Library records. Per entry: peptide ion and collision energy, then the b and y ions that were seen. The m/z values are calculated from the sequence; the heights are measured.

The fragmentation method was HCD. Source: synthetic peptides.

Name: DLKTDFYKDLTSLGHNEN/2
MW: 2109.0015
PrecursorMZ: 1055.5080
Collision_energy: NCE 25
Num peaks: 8
570.227 40 y5
770.343 20 y7
867.938 40 b15(2+)
924.960 40 b16(2+)
941.453 20 y16(2+)
989.481 100 b17(2+)
997.995 60 y17(2+)
1099.501 20 y10

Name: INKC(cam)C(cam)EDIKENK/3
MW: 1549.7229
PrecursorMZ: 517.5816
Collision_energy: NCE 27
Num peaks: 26
147.113 6 y1
259.650 1 y4(2+)
261.156 14 y2
316.192 34 y5(2+)
338.649 1 b5(2+)
356.229 7 b3
373.706 4 y6(2+)
390.198 7 y3
403.170 3 b6(2+)
460.684 5 b7(2+)
516.260 4 b4
518.242 100 y8(2+)
598.258 63 y9(2+)
631.377 6 y5
645.794 11 b10(2+)
662.305 4 y10(2+)
676.291 3 b5
702.816 5 b11(2+)
719.327 50 y11(2+)
746.404 7 y6
805.333 2 b6
875.447 3 y7
920.360 16 b7
1033.444 4 b8
1035.478 2 y8
1195.508 1 y9

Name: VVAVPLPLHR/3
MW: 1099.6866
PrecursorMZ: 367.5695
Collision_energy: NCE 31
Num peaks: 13
175.119 10 y1
199.144 15 b2
261.661 20 y4(2+)
270.181 14 b3
312.178 7 y2
318.203 2 y5(2+)
366.729 11 y6(2+)
369.250 7 b4
425.262 7 y3
466.302 2 b5
522.315 100 y4
635.399 7 y5
732.452 39 y6

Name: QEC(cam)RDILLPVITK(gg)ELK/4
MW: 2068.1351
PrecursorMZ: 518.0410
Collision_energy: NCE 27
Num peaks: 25
147.113 11 y1
258.108 2 b2
260.197 12 y2
316.192 1 y4(2+)
345.137 2 b5(2+)
347.882 3 y8(3+)
366.716 16 y5(2+)
389.239 8 y3
401.679 9 b6(2+)
423.258 12 y6(2+)
458.221 37 b7(2+)
514.763 70 b8(2+)
521.319 52 y8(2+)
563.290 41 b9(2+)
577.861 7 y9(2+)
612.824 20 b10(2+)
631.377 30 y4
689.267 2 b5
732.425 100 y5
845.509 52 y6
915.435 20 b7
944.578 7 y7
1028.519 27 b8
1041.630 7 y8
1224.641 2 b10

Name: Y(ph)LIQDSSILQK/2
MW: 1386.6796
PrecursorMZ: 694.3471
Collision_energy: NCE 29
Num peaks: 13
147.113 22 y1
275.171 17 y2
357.121 81 b2
388.255 26 y3
459.748 3 y8(2+)
470.205 26 b3
516.290 16 y9(2+)
588.372 5 y5
675.404 25 y6
713.291 3 b5
790.430 84 y7
918.489 100 y8
1031.573 49 y9

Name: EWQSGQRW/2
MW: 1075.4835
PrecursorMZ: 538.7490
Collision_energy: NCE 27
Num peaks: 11
205.097 15 y1
316.129 14 b2
361.198 14 y2
381.188 8 y6(2+)
444.188 5 b3
474.228 3 y7(2+)
489.257 6 y3
546.278 41 y4
633.310 100 y5
761.369 68 y6
947.448 2 y7

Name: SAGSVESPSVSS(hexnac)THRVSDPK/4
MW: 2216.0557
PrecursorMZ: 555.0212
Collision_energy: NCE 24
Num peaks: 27
147.113 2 y1
159.076 49 b2
216.098 7 b3
244.166 100 y2
303.130 8 b4
402.198 6 b5
472.576 1 y11(3+)
531.241 5 b6
533.937 27 y13(3+)
562.948 10 y14(3+)
605.962 8 y15(3+)
615.310 7 y9(2+)
618.273 3 b7
638.985 14 y16(3+)
658.640 12 b18(3+)
658.826 17 y10(2+)
667.996 6 y17(3+)
687.003 40 y18(3+)
708.360 9 y11(2+)
751.876 11 y12(2+)
800.402 52 y13(2+)
802.358 1 b9
836.892 9 b15(2+)
843.918 37 y14(2+)
886.427 16 b16(2+)
908.440 60 y15(2+)
957.974 1 y16(2+)